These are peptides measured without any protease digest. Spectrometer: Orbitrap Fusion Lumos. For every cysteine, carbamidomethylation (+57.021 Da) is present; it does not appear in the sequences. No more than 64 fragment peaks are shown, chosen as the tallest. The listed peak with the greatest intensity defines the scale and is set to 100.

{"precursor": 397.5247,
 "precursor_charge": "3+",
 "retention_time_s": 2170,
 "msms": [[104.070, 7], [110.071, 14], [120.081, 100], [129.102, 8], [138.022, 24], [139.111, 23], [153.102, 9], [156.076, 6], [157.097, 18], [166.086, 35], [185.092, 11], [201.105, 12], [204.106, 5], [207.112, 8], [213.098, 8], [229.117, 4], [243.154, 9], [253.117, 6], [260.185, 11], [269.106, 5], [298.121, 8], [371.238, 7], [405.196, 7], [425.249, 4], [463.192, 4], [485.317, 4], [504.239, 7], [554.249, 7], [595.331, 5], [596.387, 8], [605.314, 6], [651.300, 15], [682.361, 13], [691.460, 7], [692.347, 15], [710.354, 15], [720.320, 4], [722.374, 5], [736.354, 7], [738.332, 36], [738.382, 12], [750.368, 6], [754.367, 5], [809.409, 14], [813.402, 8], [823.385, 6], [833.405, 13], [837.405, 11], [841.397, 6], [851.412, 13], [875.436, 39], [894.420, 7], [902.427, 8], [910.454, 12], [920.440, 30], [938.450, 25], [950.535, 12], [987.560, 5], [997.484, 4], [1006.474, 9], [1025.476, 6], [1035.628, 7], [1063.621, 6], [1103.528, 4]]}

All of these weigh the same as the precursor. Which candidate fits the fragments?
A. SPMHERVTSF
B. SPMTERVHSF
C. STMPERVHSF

Answer: A (SPMHERVTSF).

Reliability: 99%
Labelled peaks:
120.081 immonium F
875.436 y7
738.332 b6
166.086 y1
920.440 b8-H2O
938.450 b8
157.097 a2
651.300 int(PMHER)
809.409 a7
110.071 immonium H
910.454 a8
738.382 y6
837.405 b7
185.092 b2
1006.474 y8
298.121 b3-H2O
504.239 b9-H2O++
554.249 int(MHER)
1025.476 b9
253.117 y2
750.368 int(PMHERV)
269.106 int(MH)
1103.528 y9
720.320 b6-H2O
997.484 a9